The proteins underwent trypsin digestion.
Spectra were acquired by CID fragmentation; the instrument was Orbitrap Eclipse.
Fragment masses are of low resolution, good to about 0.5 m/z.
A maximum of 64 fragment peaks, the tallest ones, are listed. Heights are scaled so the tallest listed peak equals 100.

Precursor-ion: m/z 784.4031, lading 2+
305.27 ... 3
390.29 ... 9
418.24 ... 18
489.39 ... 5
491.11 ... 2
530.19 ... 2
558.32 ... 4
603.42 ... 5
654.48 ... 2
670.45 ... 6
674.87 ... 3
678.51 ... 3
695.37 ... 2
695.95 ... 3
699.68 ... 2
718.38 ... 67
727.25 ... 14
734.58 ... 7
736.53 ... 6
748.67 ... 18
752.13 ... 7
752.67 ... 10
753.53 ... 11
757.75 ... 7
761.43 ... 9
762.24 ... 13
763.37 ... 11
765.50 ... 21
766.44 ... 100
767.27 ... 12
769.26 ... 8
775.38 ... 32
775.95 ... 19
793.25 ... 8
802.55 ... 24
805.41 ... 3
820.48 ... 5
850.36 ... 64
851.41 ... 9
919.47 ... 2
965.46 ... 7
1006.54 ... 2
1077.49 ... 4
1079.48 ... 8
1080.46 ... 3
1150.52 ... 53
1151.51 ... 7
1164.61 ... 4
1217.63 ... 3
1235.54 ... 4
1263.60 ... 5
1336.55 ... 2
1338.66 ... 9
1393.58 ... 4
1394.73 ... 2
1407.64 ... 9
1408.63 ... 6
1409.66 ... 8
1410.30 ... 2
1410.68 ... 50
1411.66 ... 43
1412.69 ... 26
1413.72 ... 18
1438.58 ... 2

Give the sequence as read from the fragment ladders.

Precursor record: m/z 784.4031 | charge 2+ | neutral mass 1566.792 Da.

y ladder (C-terminus first), start = water + proton (19.018):
y? 491.11: +472.09 = an open gap
y? 763.37: +272.26 = an open gap
y? 850.36: +86.99 = S
y? 965.46: +115.10 = D
y? 1079.48: +114.02 = N
y? 1150.52: +71.04 = A
Delta mass, final y ion to intact peptide (MH+): 417.28 = L/I with the terminal +304.21

b ladder from the N-terminus, baseline proton = 1.007:
b1 418.24: +417.23 = L/I with the terminal +304.21
b2 489.39: +71.15 = A
b3 603.42: +114.03 = N
b4 718.38: +114.96 = D
b5 805.41: +87.03 = S
b? 919.47: +114.06 = maybe N, or G + G
b? 1006.54: +87.07 = S
b? 1077.49: +70.95 = A
b? 1164.61: +87.12 = S
b? 1235.54: +70.93 = A
b? 1336.55: +101.01 = T
b? 1393.58: +57.03 = G
(MH+ - H2O) less the final b ion: 156.21 = R

So far the sequence reads (+304.21)-LANDS[114.06 Da]SASATGR, with masses in place of the unread parts. Each L may be isoleucine.

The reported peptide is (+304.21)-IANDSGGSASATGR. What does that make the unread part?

114.06: GG, 114.043 by calculation
Calculated mass 1566.792 Da; observed 1566.792 Da.

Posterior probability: 99%
Fragment assignments:
a1 390.29
b1 418.24
b2 489.39
y5 491.11
b3 603.42
b4 718.38
y9 763.37
prec-H2O²⁺ 775.38
b5 805.41
y10 850.36
y10 isotope 851.41
b7 919.47
y11 965.46
b8 1006.54
b9 1077.49
y12 1079.48
y12 isotope 1080.46
y13 1150.52
y13 isotope 1151.51
b10 1164.61
b11-H2O 1217.63
b11 1235.54
b12 1336.55
b13 1393.58
b13 isotope 1394.73